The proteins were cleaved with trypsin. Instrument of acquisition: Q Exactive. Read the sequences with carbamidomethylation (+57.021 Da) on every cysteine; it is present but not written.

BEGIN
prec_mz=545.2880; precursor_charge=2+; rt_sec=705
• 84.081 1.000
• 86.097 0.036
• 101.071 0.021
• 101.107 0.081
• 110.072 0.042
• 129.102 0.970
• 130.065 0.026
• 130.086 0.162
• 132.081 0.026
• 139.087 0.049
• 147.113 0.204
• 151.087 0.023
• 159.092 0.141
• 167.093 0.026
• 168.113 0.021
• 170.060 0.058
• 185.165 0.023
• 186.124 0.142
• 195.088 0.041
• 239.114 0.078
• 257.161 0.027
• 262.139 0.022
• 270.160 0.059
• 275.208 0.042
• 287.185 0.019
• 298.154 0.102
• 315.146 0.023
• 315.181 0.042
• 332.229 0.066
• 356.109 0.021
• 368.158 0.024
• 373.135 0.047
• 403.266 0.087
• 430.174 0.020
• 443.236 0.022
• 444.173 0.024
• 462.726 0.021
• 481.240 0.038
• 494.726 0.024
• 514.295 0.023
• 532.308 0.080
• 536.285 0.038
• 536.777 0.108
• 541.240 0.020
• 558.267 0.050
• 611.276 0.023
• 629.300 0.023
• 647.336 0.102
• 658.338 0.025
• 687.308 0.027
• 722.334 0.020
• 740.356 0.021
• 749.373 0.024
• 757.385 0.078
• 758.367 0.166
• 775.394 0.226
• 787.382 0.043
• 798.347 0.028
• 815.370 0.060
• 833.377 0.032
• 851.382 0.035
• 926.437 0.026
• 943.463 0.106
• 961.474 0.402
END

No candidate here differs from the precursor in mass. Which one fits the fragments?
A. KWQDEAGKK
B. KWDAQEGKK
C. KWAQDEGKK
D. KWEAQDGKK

A - KWQDEAGKK. For the b and y ions, the match counts are 15 for A, 10 for B, 10 for C and 9 for D.

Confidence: 99%
Peak labels: 84.081 -> imm K-NH3, 101.071 -> imm Q, 101.107 -> a1, 129.102 -> y1-H2O, 130.086 -> y1-NH3, 147.113 -> y1, 159.092 -> imm W, 186.124 -> internal GK, 257.161 -> internal AGK, 275.208 -> y2, 287.185 -> a2, 298.154 -> b2-NH3, 315.146 -> internal WQ, 315.181 -> b2, 332.229 -> y3, 373.135 -> internal QDE, 403.266 -> y4, 430.174 -> internal WQD, 443.236 -> b3, 444.173 -> internal QDEA, 481.240 -> y8++, 514.295 -> y5-H2O, 532.308 -> y5, 536.285 -> precursor-H2O++, 536.777 -> precursor-NH3++, 541.240 -> b4-NH3, 558.267 -> b4, 647.336 -> y6, 687.308 -> b5, 757.385 -> y7-H2O, 758.367 -> y7-NH3, 775.394 -> y7, 798.347 -> b7-NH3, 815.370 -> b7, 926.437 -> b8-NH3, 943.463 -> b8, 961.474 -> y8